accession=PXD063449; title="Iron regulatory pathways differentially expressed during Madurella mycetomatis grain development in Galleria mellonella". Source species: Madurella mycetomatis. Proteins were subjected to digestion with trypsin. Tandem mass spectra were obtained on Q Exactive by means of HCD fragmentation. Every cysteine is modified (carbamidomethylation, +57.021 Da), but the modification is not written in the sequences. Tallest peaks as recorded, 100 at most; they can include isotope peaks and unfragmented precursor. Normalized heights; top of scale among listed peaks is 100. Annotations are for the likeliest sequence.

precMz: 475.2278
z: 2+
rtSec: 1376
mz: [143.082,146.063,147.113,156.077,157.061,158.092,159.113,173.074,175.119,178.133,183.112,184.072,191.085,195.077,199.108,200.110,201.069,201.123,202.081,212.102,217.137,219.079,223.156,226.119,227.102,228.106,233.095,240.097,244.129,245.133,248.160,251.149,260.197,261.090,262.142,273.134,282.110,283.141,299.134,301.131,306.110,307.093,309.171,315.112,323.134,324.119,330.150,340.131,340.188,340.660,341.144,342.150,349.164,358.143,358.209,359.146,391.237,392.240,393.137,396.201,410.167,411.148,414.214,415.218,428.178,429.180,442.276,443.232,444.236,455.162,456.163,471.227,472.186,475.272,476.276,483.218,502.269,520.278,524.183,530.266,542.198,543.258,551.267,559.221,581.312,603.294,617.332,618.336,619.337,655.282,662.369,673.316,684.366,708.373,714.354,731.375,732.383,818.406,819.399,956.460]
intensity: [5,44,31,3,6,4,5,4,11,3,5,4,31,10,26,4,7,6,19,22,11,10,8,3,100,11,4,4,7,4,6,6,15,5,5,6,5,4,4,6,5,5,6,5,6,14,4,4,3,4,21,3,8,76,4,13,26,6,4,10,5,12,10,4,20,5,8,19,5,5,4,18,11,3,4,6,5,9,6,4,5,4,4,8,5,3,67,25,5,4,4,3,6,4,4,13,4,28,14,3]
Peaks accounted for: 147.11 [y_1], 260.20 [y_2], 391.24 [y_3], 520.28 [y_4], 617.33 [y_5], 309.17 [y_5++], 731.38 [y_6], 818.41 [y_7], 219.08 [b_2], 559.22 [b_5], 502.27 [y_4-H2O], 714.35 [y_6-NH3], 201.07 [b_2-H2O], 315.11 [b_3-H2O], 191.09 [a_2], 299.13 [int SNP], 323.13 [int NPE-H2O], 340.13 [int PEM-H2O], 341.14 [int NPE], 358.14 [int PEM], 428.18 [int SNPE], 471.23 [int PEMI], 472.19 [int NPEM], 342.15 [int NPE 13C], 359.15 [int PEM 13C], 392.24 [y_3 13C], 429.18 [int SNPE 13C], 618.34 [y_5 13C], 619.34 [y_5 13C2], 732.38 [y_6 13C]
Peptide candidates:
#1 MSNPEMIK: very strong
Modifications: none
Chemical formula: C39H68N10O13S2
Monoisotopic mass: 948.4409 Da
Mass error: +0.2 ppm
Share of listed intensity explained: 45%
Backbone bonds with an ion: 7 of 7
Source protein: pyridoxal 5'-phosphate synthase (glutamine hydrolyzing) (MMYC01_203934, A0A175WCW2)
Protein positions: 72-79
Protein's organism: Madurella mycetomatis
Measured neutral mass: 948.441 Da
Order not shown by the fragments: none